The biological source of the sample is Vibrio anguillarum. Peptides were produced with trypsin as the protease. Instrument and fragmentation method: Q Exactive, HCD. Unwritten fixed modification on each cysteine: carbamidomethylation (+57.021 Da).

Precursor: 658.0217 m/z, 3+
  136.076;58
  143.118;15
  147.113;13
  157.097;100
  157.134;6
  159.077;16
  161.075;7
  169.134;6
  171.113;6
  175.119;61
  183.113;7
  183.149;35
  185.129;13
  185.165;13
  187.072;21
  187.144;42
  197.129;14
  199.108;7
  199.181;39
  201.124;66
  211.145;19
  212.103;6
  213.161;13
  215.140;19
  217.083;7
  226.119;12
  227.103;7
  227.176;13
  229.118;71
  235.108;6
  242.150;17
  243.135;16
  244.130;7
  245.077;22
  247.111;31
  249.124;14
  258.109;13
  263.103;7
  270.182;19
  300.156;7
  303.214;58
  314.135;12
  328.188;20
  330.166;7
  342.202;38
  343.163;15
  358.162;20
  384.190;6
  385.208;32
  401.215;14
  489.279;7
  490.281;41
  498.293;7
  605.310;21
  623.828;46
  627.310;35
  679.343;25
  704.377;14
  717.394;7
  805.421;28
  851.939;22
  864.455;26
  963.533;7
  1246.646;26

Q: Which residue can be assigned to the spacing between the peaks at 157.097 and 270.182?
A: The residue matching the gap of 113.085 is leucine or isoleucine (L/I), residue mass 113.084.

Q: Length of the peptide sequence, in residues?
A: Number of residues: 17.

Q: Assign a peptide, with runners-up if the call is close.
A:
  [Carbamyl]-LIDIVEPTDKTVDALMR	85%

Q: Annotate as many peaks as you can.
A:
mz,ion
157.10,b1+
175.12,y1+
623.83,y11++
490.28,y4+
342.20,int IDI
385.21,b3+
805.42,y7+
1246.65,y11+
679.34,y12-H2O++
851.94,y15++
605.31,y5+
328.19,int DIV
270.18,b2+
704.38,y6+
314.14,int PTD
300.16,int DAL
498.29,b4+